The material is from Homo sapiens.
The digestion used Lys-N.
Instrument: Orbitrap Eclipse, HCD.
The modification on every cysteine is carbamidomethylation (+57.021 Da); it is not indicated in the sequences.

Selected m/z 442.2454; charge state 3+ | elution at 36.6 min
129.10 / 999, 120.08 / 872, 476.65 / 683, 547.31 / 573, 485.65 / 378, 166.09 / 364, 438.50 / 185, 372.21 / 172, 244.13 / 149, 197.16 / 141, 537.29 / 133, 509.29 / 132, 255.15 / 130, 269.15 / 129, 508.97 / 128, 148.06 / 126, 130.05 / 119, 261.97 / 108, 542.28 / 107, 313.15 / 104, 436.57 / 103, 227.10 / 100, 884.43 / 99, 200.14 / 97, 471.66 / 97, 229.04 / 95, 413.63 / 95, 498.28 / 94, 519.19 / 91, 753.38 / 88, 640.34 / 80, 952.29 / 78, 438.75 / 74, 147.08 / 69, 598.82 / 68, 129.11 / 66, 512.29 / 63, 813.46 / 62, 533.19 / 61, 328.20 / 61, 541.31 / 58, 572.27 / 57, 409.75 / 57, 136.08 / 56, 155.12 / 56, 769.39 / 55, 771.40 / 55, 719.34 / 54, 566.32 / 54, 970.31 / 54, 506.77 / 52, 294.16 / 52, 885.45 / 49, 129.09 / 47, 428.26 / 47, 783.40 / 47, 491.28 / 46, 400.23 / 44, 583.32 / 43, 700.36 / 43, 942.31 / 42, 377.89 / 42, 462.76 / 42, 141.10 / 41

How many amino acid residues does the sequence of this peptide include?
Number of residues: 12.

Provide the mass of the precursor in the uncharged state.
1323.714 Da = 3 × (m/z − 1.00728).

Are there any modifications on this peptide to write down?
Nope.

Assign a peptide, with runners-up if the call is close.
KIAKDEGAKAFF
Probability correct: 99%
Other contenders: n/a

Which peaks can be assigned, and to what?
166.09  y1+
313.15  y2+
512.29  y4+
583.32  y5+
640.34  y6+
769.39  y7+
884.43  y8+
506.77  y9++
542.28  y10++
598.82  y11++
813.46  b8+
462.76  b9-NH3++
498.28  b10-NH3++
436.57  precursor-NH3+++
328.20  GAKA internal
120.08  immonium F

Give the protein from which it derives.
ADP/ATP translocase 1 (SLC25A4, P12235), residues 260 to 271.

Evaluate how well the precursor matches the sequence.
Error -3.3 ppm vs. calculated m/z 442.2468.

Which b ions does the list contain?
b8.